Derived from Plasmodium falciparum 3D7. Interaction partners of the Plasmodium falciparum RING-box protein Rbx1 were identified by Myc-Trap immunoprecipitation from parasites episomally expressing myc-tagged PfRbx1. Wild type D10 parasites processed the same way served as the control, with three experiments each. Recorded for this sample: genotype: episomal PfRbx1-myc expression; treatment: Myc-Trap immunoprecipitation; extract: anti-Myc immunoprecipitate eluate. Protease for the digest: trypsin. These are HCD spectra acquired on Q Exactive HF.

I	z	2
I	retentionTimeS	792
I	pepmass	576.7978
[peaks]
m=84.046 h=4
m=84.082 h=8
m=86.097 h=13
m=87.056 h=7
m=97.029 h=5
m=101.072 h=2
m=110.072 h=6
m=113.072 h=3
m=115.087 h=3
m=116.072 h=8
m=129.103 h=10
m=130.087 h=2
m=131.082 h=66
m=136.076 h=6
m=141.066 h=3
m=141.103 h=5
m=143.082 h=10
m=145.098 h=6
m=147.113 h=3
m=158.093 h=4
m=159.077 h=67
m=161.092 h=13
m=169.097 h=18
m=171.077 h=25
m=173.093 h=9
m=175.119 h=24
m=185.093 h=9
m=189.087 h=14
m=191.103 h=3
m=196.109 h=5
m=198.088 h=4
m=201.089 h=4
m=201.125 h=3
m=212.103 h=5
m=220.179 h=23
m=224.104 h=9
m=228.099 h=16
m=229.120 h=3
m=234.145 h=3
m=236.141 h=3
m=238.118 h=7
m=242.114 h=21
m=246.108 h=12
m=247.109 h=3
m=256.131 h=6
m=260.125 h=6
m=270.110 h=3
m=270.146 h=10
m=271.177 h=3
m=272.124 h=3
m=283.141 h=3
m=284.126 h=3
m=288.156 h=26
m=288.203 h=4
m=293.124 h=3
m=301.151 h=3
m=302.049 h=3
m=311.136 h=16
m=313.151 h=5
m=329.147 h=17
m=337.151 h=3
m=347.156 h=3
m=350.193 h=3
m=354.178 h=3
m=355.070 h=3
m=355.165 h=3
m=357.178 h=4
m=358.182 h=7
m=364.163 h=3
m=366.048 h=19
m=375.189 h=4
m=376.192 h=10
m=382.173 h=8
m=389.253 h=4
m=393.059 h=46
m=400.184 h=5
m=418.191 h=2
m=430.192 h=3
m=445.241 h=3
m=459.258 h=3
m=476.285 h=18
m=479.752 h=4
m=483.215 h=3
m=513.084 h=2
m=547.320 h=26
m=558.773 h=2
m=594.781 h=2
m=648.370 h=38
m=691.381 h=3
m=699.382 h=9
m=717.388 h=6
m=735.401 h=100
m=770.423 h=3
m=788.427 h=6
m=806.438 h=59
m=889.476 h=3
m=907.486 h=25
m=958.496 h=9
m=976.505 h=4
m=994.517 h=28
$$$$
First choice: SASTASTASTLR
Match probability: 99%
Chemical formula: C45H81N15O20; Calculated monoisotopic mass: 1151.5782 Da; Share of listed intensity explained: 61%; Protein match: Plasmodium RESA N-terminal domain-containing protein (PF3D7_0401800, Q8I207); Protein positions: 85-96; Neutral mass: 1151.581 Da
Annotation:
175.12	y1
288.20	y2
389.25	y3
476.29	y4
547.32	y5
648.37	y6
735.40	y7
806.44	y8
907.49	y9
994.52	y10
159.08	b2
246.11	b3
347.16	b4
418.19	b5
158.09	y1-NH3
271.18	y2-NH3
459.26	y4-NH3
717.39	y7-H2O
788.43	y8-H2O
889.48	y9-H2O
445.24	y9-H2O²⁺
976.51	y10-H2O
141.07	b2-H2O
228.10	b3-H2O
329.15	b4-H2O
400.18	b5-H2O
131.08	a2
145.10	int(TA-CO)
161.09	int(ST-CO)
171.08	int(ST-H2O)
173.09	int(TA)
189.09	int(ST)
242.11	int(AST-H2O)
260.13	int(AST)
86.10	immonium L/I